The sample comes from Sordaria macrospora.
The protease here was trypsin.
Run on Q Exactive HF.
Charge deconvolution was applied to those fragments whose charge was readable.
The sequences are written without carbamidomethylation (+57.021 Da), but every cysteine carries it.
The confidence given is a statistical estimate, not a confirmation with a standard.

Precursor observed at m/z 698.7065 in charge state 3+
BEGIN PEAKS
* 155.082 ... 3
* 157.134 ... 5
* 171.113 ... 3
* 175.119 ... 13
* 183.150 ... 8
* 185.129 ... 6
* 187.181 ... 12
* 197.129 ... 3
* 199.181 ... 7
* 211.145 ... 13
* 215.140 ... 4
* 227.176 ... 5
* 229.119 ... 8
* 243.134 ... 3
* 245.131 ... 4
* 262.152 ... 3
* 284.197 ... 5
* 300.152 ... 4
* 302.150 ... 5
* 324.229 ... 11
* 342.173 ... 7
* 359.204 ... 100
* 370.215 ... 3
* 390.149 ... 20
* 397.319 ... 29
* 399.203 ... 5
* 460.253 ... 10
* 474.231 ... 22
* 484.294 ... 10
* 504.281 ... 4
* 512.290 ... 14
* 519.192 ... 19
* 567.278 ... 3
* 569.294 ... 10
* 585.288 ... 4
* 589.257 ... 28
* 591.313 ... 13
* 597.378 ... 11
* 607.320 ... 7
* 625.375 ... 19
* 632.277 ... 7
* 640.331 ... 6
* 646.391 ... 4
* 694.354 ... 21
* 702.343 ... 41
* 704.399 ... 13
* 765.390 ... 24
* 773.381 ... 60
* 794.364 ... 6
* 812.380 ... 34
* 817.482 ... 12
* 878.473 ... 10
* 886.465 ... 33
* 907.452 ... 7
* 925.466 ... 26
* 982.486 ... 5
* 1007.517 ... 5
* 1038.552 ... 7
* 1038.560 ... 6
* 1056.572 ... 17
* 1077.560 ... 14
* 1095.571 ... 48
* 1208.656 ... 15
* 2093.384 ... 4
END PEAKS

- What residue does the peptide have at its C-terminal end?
  Arginine (R)

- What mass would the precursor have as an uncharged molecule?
  The calculation (m/z − 1.00728) × 3 returns 2093.098 Da.

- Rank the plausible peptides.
  PGATLEAGDILGILALDDPSR
Probability correct: 99%
Could also be: none found

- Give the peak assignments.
  y1	175.119
y2	262.152
y3	359.204
y4	474.231
y5	589.257
y6	702.343
y7	773.381
y8	886.465
y10	1056.572
b2	155.082
b6	569.294
b7	640.331
b9	812.380
b10	925.466
b11	1038.552
b12	1095.571
b13	1208.656
y10-H2O	1038.560
b9-H2O	794.364
b10-H2O	907.452
b12-H2O	1077.560
LA-CO internal	157.134
LG internal	171.113
LA internal	185.129
TL-H2O internal	197.129
IL-CO internal	199.181
TL internal	215.140
IL internal	227.176
DI internal	229.119
LE internal	243.134
ILG internal	284.197

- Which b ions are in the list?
  b2, b6, b7, b9, b10, b11, b12 and b13.

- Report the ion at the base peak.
  The ion y3 gives the peak at m/z 359.204; it corresponds to the last 3 residues (PSR), charge 1+.

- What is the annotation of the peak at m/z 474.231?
  The m/z 474.231 peak is y4, meaning the last 4 residues (DPSR), charge 1+.